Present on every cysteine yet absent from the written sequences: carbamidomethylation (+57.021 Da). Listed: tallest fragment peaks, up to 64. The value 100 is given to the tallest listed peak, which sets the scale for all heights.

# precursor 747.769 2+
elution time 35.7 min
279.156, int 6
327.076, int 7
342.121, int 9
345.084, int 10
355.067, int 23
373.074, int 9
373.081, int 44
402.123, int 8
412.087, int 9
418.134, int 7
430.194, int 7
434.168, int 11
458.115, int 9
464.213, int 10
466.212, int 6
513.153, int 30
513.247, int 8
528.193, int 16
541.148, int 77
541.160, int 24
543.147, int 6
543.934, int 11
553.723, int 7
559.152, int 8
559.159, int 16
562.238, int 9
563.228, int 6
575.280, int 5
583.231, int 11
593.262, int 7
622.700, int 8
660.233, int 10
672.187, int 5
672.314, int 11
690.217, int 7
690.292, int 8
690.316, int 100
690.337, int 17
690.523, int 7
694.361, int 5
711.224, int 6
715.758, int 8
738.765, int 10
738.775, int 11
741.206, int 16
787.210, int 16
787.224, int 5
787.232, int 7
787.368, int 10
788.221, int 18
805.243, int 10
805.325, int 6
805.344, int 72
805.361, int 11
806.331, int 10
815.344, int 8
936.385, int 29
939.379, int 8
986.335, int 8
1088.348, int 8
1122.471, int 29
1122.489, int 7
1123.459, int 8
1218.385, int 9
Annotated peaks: 593.262 -> y5; 690.316 -> y6; 805.344 -> y7; 936.385 -> y8; 1122.471 -> y9; 373.081 -> b2; 559.159 -> b3; 1088.348 -> b8; 355.067 -> b2-H2O; 541.148 -> b3-H2O; 672.187 -> b4-H2O; 345.084 -> a2; 738.765 -> prec-H2O++
Assignment: EY[Phospho]WMDPEGEMK (99%)
Molecular formula: C62H88N13O24PS2
Calculated monoisotopic mass: 1493.5244 Da
Explained intensity: 47%
Backbone bonds with an ion: 6 of 10
Source protein: Activated RNA polymerase II transcriptional coactivator p15 (SUB1, P53999)
Position in protein: 87-97
Residues the ladder does not order: E1-Y2, E7-G8, E9-K11

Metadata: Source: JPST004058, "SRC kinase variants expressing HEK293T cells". This one is from Homo sapiens. Experimental condition: strain: HEK293T; material: cell lysate; extract: TiO2 phosphopeptide enrichment. Protease used: trypsin.